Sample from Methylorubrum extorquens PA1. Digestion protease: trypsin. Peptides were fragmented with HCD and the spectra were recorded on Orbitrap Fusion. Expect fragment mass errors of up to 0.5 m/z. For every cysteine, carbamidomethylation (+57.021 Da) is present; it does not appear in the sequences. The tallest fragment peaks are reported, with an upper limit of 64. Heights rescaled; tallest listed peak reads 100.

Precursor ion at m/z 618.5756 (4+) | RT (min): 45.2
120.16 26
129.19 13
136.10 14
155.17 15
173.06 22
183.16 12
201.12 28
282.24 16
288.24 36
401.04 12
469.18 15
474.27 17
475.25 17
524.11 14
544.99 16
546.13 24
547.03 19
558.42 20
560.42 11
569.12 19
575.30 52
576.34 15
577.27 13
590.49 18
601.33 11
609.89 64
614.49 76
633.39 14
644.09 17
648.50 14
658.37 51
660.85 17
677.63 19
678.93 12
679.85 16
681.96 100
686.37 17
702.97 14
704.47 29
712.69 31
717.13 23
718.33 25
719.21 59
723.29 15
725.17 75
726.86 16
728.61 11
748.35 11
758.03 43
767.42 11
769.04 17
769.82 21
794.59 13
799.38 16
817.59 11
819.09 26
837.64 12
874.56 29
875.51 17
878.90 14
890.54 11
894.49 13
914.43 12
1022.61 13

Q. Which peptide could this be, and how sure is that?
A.
  EAVEAGKLHLHGAHFGIETGELR | 0.99

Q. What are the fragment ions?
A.
| m/z | ion |
|---|---|
| 288.24 | y2 |
| 474.27 | y4 |
| 575.30 | y5 |
| 704.47 | y6 |
| 817.59 | y7 |
| 874.56 | y8 |
| 644.09 | y12^2 |
| 712.69 | y13^2 |
| 769.04 | y14^2 |
| 837.64 | y15^2 |
| 658.37 | y18^3 |
| 681.96 | y19^3 |
| 758.03 | y21^3 |
| 201.12 | b2 |
| 686.37 | y6-H2O |
| 183.16 | b2-H2O |
| 648.50 | b13-H2O^2 |
| 819.09 | b16-H2O^2 |
| 173.06 | a2 |
| 799.38 | b15^2 or y7-H2O |
| 614.49 | precursor-H2O^4 |
| 120.16 | Imm-F |
| 576.34 | y5+i |
| 875.51 | y8+i |

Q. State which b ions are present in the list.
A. b2.

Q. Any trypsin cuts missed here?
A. 1: after K7.

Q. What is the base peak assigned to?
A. Peak at m/z 681.96, assigned y19^3: the last 19 residues (AGKLHLHGAHFGIETGELR), charge 3+.

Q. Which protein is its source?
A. Carbonic anhydrase (BK022_14205, A0A1S1P8B6), residues 175 to 197.